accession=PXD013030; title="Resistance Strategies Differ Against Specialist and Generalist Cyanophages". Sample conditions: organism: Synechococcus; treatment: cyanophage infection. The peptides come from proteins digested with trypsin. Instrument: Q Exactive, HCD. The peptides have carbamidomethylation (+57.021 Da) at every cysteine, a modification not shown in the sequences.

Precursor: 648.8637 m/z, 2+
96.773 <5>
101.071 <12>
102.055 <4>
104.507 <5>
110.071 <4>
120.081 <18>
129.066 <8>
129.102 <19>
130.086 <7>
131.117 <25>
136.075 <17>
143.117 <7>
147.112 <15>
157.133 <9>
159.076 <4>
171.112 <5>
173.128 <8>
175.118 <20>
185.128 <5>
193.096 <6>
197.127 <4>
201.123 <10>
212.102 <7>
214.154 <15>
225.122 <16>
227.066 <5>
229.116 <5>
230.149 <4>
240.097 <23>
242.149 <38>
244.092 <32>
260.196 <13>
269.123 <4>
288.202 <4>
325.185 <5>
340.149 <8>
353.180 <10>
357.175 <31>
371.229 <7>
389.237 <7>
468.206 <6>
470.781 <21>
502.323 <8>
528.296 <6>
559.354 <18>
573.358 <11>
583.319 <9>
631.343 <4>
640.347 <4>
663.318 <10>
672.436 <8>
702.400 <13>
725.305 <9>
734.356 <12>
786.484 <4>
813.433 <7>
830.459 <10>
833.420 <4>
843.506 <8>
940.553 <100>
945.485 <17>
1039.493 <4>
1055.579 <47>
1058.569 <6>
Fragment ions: {"175.12": "y(1) +R", "288.20": "y(2) +L", "559.35": "y(5) +GTI", "672.44": "y(6) +L", "786.48": "y(7) +N", "843.51": "y(8) +G", "940.55": "y(9) +P", "470.78": "y(9) 2+", "1055.58": "y(10) +D", "528.30": "y(10) 2+", "242.15": "b(2) +LQ", "357.18": "b(3) +D", "583.32": "y(11)-H2O 2+", "225.12": "b(2)-NH3", "340.15": "b(3)-NH3", "214.15": "a(2)", "640.35": "precursor-NH3 2+", "143.12": "internal LG-CO", "159.08": "internal GT", "171.11": "internal LG", "244.09": "internal QD", "269.12": "internal PGN", "101.07": "imm Q"}
Peptide matches:
  LQDPGNLGTILR (35%)
  LQDPGNLGTLLR (30%)
  IQDPGNLGTLLR (30%)
Neutral mass: 1295.713 Da